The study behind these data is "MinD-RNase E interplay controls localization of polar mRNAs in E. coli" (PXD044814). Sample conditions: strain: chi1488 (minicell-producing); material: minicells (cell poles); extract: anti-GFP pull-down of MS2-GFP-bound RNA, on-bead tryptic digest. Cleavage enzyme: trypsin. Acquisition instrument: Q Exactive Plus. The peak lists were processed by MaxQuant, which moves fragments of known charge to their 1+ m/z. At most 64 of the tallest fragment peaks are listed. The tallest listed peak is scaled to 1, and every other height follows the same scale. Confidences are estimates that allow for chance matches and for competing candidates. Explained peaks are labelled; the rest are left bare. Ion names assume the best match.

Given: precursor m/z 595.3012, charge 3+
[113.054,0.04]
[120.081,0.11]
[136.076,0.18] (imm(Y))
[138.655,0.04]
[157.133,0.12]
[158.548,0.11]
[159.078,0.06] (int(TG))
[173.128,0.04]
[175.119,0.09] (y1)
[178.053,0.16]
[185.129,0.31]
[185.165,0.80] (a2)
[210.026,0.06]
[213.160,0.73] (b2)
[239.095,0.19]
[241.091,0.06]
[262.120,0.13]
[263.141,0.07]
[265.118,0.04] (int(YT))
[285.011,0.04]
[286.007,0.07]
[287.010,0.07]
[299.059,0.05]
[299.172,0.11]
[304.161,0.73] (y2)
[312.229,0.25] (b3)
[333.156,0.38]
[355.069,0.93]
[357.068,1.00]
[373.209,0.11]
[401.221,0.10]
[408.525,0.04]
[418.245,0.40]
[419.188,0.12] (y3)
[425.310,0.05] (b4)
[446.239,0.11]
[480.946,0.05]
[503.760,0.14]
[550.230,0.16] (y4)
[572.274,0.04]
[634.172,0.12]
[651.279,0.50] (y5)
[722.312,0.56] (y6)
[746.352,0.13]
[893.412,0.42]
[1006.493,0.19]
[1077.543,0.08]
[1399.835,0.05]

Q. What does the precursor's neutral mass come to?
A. 1782.882 Da, from (m/z − 1.00728) × 3.

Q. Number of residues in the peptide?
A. The peptide has 16 residues.

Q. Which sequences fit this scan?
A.
1. IVVIYTTGSQATMDER, 99%